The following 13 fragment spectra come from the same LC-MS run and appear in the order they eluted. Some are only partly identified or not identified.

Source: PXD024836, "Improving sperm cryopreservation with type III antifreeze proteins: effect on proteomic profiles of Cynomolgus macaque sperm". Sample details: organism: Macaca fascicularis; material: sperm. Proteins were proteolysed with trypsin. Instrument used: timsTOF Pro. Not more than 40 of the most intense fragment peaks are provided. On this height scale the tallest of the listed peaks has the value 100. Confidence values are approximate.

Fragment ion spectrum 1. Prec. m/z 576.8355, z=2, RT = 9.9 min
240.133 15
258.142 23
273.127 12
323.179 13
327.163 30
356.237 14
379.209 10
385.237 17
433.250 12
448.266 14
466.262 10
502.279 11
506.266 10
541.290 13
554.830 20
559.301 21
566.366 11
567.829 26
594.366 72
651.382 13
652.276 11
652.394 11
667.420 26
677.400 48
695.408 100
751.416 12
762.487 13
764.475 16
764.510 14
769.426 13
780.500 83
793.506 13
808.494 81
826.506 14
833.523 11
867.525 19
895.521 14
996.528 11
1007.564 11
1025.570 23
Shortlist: unassigned

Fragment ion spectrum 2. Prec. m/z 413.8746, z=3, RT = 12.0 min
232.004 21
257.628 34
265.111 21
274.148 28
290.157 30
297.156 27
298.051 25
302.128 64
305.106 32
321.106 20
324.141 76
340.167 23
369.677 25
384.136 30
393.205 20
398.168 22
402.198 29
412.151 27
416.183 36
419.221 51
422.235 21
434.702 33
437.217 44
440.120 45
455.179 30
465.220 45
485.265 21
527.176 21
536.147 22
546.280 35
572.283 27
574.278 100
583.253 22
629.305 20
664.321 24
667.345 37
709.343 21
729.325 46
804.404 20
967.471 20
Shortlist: none found

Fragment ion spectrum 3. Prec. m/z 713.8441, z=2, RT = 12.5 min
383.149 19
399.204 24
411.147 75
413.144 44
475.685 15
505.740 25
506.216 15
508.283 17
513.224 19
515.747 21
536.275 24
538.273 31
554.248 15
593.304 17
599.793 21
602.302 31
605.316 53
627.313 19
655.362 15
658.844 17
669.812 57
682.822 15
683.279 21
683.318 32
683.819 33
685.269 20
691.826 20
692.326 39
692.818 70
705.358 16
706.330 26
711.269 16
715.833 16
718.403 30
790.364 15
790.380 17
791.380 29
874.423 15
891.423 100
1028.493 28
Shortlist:
* EVVAHTYLDSHR (prob. 55%)
Annotation:
383.149 19 = none
399.204 24 = y3
411.147 75 = none
413.144 44 = none
475.685 15 = none
505.740 25 = y8-H2O++
506.216 15 = none
508.283 17 = a5
513.224 19 = none
515.747 21 = none
536.275 24 = b5
538.273 31 = none
554.248 15 = none
593.304 17 = none
599.793 21 = y10++
602.302 31 = none
605.316 53 = none
627.313 19 = y5
655.362 15 = none
658.844 17 = none
669.812 57 = none
682.822 15 = none
683.279 21 = none
683.318 32 = none
683.819 33 = none
685.269 20 = none
691.826 20 = none
692.326 39 = none
692.818 70 = none
705.358 16 = none
706.330 26 = none
711.269 16 = none
715.833 16 = none
718.403 30 = none
790.364 15 = none
790.380 17 = y6
791.380 29 = none
874.423 15 = none
891.423 100 = y7
1028.493 28 = b9

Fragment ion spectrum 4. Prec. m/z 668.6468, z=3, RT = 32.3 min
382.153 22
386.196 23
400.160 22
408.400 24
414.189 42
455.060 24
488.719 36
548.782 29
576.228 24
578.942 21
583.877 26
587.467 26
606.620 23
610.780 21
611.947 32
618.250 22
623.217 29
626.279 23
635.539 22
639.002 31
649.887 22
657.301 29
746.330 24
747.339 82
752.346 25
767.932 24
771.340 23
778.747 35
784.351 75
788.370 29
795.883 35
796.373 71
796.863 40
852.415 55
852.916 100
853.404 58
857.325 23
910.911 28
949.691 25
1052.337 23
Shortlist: no peptide assigned

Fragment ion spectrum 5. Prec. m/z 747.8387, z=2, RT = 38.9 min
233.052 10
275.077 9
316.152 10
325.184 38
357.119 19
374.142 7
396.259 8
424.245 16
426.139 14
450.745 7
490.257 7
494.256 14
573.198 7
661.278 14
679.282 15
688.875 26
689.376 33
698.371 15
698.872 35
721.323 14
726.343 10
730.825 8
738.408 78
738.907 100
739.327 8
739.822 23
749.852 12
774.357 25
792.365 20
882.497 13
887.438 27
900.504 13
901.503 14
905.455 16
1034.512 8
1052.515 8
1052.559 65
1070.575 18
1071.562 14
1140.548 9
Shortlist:
* C(+57.02)NVS(-18.01)FLLSEDGSGK (prob. 30%)
Annotation:
233.052 10 = none
275.077 9 = b2
316.152 10 = none
325.184 38 = none
357.119 19 = b3-NH3
374.142 7 = b3
396.259 8 = none
424.245 16 = none
426.139 14 = b4-NH3
450.745 7 = none
490.257 7 = none
494.256 14 = none
573.198 7 = b5-NH3
661.278 14 = y7-H2O
679.282 15 = y7
688.875 26 = none
689.376 33 = none
698.371 15 = none
698.872 35 = none
721.323 14 = none
726.343 10 = none
730.825 8 = none
738.408 78 = none
738.907 100 = none
739.327 8 = p-NH3++
739.822 23 = none
749.852 12 = none
774.357 25 = y8-H2O
792.365 20 = y8
882.497 13 = none
887.438 27 = y9-H2O
900.504 13 = none
901.503 14 = none
905.455 16 = y9
1034.512 8 = y10-H2O
1052.515 8 = y10
1052.559 65 = none
1070.575 18 = none
1071.562 14 = none
1140.548 9 = none

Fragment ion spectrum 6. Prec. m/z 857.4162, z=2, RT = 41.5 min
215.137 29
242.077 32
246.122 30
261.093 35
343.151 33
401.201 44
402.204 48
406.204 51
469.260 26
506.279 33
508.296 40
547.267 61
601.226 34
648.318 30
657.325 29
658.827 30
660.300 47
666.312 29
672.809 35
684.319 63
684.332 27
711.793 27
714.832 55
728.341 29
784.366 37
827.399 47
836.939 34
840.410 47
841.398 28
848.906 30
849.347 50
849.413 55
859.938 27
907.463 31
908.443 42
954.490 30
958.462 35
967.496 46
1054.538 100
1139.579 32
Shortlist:
* ATLDMQSGIIHAAEEK (prob. 60%)
Annotation:
215.137 29 = none
242.077 32 = none
246.122 30 = none
261.093 35 = none
343.151 33 = none
401.201 44 = b4
402.204 48 = none
406.204 51 = none
469.260 26 = none
506.279 33 = none
508.296 40 = none
547.267 61 = y5
601.226 34 = none
648.318 30 = y12-H2O++
657.325 29 = y12++
658.827 30 = none
660.300 47 = b6
666.312 29 = y6-H2O
672.809 35 = none
684.319 63 = none
684.332 27 = y6
711.793 27 = none
714.832 55 = y13++
728.341 29 = none
784.366 37 = b15++
827.399 47 = none
836.939 34 = none
840.410 47 = none
841.398 28 = none
848.906 30 = p-NH3++
849.347 50 = none
849.413 55 = p-NH3++ isotope
859.938 27 = none
907.463 31 = none
908.443 42 = none
954.490 30 = none
958.462 35 = none
967.496 46 = y9
1054.538 100 = y10
1139.579 32 = none

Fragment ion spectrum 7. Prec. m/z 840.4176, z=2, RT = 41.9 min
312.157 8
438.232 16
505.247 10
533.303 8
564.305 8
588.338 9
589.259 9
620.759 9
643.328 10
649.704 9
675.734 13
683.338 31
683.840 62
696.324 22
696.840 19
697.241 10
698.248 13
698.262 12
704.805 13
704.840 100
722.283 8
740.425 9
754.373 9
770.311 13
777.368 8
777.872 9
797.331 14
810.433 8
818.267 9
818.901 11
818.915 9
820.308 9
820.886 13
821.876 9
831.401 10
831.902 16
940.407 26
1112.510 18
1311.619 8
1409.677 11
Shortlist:
* ASIPSIK(+43.01)YC(+57.02)LDNGAK (prob. 40%)
Annotation:
312.157 8 = none
438.232 16 = b5-H2O
505.247 10 = none
533.303 8 = none
564.305 8 = none
588.338 9 = none
589.259 9 = none
620.759 9 = none
643.328 10 = none
649.704 9 = none
675.734 13 = none
683.338 31 = none
683.840 62 = none
696.324 22 = y12-NH3++
696.840 19 = none
697.241 10 = none
698.248 13 = none
698.262 12 = none
704.805 13 = none
704.840 100 = y12++
722.283 8 = none
740.425 9 = b7
754.373 9 = none
770.311 13 = none
777.368 8 = none
777.872 9 = none
797.331 14 = none
810.433 8 = none
818.267 9 = none
818.901 11 = none
818.915 9 = none
820.308 9 = none
820.886 13 = none
821.876 9 = none
831.401 10 = p-H2O++
831.902 16 = p-NH3++
940.407 26 = y8
1112.510 18 = none
1311.619 8 = y11
1409.677 11 = none

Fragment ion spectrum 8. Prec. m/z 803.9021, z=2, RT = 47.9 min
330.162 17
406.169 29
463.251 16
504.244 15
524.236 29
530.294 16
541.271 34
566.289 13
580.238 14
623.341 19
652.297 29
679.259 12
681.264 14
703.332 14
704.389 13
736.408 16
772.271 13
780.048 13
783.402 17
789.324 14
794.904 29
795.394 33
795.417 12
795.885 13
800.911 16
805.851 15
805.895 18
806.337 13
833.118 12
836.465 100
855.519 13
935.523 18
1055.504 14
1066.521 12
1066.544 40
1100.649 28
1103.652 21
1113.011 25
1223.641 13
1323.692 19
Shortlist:
* PWTGVSQFLQTSQK (prob. 60%)
Annotation:
330.162 17 = none
406.169 29 = none
463.251 16 = y4
504.244 15 = none
524.236 29 = none
530.294 16 = none
541.271 34 = b5
566.289 13 = none
580.238 14 = none
623.341 19 = none
652.297 29 = none
679.259 12 = none
681.264 14 = none
703.332 14 = none
704.389 13 = y6
736.408 16 = none
772.271 13 = none
780.048 13 = none
783.402 17 = none
789.324 14 = none
794.904 29 = p-H2O++
795.394 33 = p-NH3++
795.417 12 = none
795.885 13 = none
800.911 16 = none
805.851 15 = none
805.895 18 = none
806.337 13 = none
833.118 12 = none
836.465 100 = none
855.519 13 = none
935.523 18 = none
1055.504 14 = none
1066.521 12 = none
1066.544 40 = y9
1100.649 28 = none
1103.652 21 = none
1113.011 25 = none
1223.641 13 = none
1323.692 19 = y12

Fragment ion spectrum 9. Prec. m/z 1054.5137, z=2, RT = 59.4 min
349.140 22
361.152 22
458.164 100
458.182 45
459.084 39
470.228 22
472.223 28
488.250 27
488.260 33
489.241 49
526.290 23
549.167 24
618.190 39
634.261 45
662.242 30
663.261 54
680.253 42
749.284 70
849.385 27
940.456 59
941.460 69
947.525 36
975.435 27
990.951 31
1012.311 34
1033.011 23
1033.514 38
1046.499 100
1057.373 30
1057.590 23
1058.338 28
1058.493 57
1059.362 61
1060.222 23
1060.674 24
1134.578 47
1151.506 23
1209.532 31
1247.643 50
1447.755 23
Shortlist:
* LDC(+57.02)C(+57.02)ISLLTESSLKPTDR (prob. 45%)
Annotation:
349.140 22 = none
361.152 22 = a3
458.164 100 = none
458.182 45 = none
459.084 39 = none
470.228 22 = y4-H2O
472.223 28 = none
488.250 27 = y4
488.260 33 = none
489.241 49 = none
526.290 23 = none
549.167 24 = none
618.190 39 = none
634.261 45 = none
662.242 30 = none
663.261 54 = none
680.253 42 = none
749.284 70 = b6
849.385 27 = none
940.456 59 = y16++
941.460 69 = none
947.525 36 = none
975.435 27 = none
990.951 31 = none
1012.311 34 = none
1033.011 23 = none
1033.514 38 = none
1046.499 100 = none
1057.373 30 = none
1057.590 23 = none
1058.338 28 = none
1058.493 57 = b9-H2O
1059.362 61 = none
1060.222 23 = none
1060.674 24 = none
1134.578 47 = none
1151.506 23 = none
1209.532 31 = none
1247.643 50 = none
1447.755 23 = none

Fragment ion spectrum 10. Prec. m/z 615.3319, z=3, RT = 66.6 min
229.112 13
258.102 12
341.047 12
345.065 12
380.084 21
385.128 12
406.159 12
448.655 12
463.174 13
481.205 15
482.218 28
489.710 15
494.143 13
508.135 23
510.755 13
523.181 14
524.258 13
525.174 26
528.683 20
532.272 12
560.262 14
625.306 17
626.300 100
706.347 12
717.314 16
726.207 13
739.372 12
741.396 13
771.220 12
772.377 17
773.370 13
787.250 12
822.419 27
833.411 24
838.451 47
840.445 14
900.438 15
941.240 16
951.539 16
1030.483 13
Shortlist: not identified

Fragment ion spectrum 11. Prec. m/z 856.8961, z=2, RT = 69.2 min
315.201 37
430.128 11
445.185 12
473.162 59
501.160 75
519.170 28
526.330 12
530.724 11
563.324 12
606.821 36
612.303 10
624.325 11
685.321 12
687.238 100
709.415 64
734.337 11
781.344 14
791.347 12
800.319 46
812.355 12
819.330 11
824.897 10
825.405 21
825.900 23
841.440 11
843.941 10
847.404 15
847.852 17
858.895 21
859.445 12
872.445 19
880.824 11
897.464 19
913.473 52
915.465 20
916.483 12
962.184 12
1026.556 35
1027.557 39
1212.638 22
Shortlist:
* C(+39.99)EDIWLGM(+15.99)PSPIPAK (prob. 35%)
Annotation:
315.201 37 = y3
430.128 11 = none
445.185 12 = none
473.162 59 = a4
501.160 75 = b4
519.170 28 = none
526.330 12 = none
530.724 11 = none
563.324 12 = none
606.821 36 = y11++
612.303 10 = none
624.325 11 = none
685.321 12 = none
687.238 100 = b5
709.415 64 = y7
734.337 11 = none
781.344 14 = none
791.347 12 = none
800.319 46 = b6
812.355 12 = none
819.330 11 = none
824.897 10 = p-CH4SO++
825.405 21 = none
825.900 23 = none
841.440 11 = none
843.941 10 = none
847.404 15 = none
847.852 17 = none
858.895 21 = none
859.445 12 = none
872.445 19 = none
880.824 11 = none
897.464 19 = none
913.473 52 = y9
915.465 20 = none
916.483 12 = none
962.184 12 = none
1026.556 35 = y10
1027.557 39 = y10 isotope
1212.638 22 = y11

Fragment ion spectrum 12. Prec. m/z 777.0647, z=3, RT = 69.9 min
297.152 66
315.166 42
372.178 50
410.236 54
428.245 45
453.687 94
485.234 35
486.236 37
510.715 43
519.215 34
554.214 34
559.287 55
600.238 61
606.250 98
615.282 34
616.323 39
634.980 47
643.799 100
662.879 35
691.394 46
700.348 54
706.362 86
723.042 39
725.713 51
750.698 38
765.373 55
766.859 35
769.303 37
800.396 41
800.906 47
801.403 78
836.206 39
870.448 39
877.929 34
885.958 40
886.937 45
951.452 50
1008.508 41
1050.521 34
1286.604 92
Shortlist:
* NVTIMK(+43.01)SIIPAIVHYSPDC(+57.02)K (prob. 90%)
Annotation:
297.152 66 = b3-H2O
315.166 42 = b3
372.178 50 = none
410.236 54 = b4-H2O
428.245 45 = b4
453.687 94 = y7++
485.234 35 = none
486.236 37 = none
510.715 43 = none
519.215 34 = y4
554.214 34 = none
559.287 55 = b5
600.238 61 = none
606.250 98 = y5
615.282 34 = none
616.323 39 = none
634.980 47 = none
643.799 100 = y11++
662.879 35 = b12++
691.394 46 = none
700.348 54 = y12++
706.362 86 = none
723.042 39 = none
725.713 51 = none
750.698 38 = none
765.373 55 = none
766.859 35 = none
769.303 37 = y6
800.396 41 = b7-NH3
800.906 47 = none
801.403 78 = none
836.206 39 = none
870.448 39 = none
877.929 34 = none
885.958 40 = y15++
886.937 45 = none
951.452 50 = none
1008.508 41 = none
1050.521 34 = none
1286.604 92 = y11

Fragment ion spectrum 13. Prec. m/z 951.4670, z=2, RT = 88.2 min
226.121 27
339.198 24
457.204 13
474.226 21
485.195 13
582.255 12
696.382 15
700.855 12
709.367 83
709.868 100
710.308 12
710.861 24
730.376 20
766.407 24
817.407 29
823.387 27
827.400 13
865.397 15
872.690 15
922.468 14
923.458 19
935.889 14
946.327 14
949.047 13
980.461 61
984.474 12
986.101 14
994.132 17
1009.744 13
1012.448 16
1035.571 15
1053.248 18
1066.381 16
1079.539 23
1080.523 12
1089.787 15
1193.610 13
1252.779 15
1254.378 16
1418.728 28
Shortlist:
* C(+39.99)DILPQLVYSLAEQNR (prob. 35%)
Annotation:
226.121 27 = none
339.198 24 = int(LPQ)
457.204 13 = a4
474.226 21 = none
485.195 13 = b4
582.255 12 = b5
696.382 15 = none
700.855 12 = y12-NH3++
709.367 83 = y12++
709.868 100 = y12++ isotope
710.308 12 = b6
710.861 24 = none
730.376 20 = y6
766.407 24 = none
817.407 29 = y7
823.387 27 = b7
827.400 13 = none
865.397 15 = none
872.690 15 = none
922.468 14 = b8
923.458 19 = none
935.889 14 = none
946.327 14 = none
949.047 13 = none
980.461 61 = y8
984.474 12 = none
986.101 14 = none
994.132 17 = none
1009.744 13 = none
1012.448 16 = none
1035.571 15 = none
1053.248 18 = none
1066.381 16 = none
1079.539 23 = y9
1080.523 12 = none
1089.787 15 = none
1193.610 13 = none
1252.779 15 = none
1254.378 16 = none
1418.728 28 = none